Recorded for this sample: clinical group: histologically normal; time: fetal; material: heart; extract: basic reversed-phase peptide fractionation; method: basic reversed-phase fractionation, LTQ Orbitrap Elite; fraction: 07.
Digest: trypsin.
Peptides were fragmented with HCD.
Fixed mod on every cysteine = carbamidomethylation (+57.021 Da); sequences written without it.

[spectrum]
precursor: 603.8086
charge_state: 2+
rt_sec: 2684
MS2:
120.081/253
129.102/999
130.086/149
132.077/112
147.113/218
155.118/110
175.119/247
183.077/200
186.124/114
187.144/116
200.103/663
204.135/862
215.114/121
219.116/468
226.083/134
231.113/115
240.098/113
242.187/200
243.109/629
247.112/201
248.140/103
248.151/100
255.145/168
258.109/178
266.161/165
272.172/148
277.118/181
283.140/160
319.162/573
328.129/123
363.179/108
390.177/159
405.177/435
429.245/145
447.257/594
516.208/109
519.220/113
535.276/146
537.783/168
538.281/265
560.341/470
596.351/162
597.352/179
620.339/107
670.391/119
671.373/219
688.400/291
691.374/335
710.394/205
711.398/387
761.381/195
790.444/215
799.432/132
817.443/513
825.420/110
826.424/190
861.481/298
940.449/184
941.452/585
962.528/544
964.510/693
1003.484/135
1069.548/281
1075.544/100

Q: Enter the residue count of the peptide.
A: Its length is 10 residues.

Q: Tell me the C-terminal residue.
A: Lysine (K).

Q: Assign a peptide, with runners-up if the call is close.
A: (carb)-AQFEQLKDGK (0.99)

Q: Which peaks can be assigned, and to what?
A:
- 120.081: Imm-F
- 129.102: y1-H2O
- 130.086: y1-NH3
- 147.113: y1
- 186.124: y2-H2O
- 204.135: y2
- 215.114: a2
- 226.083: b2-NH3
- 240.098: int(EQ-H2O)
- 242.187: int(LK)
- 243.109: b2
- 258.109: int(EQ)
- 277.118: int(FE)
- 319.162: y3
- 390.177: b3
- 405.177: int(QFE)
- 429.245: y4-H2O
- 447.257: y4
- 519.220: b4
- 537.783: y9-H2O^2
- 560.341: y5
- 670.391: y6-H2O
- 671.373: y6-NH3
- 688.400: y6
- 799.432: y7-H2O
- 817.443: y7
- 964.510: y8
- 1003.484: b8
- 1075.544: y9-NH3

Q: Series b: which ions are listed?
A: b2, b3, b4 and b8.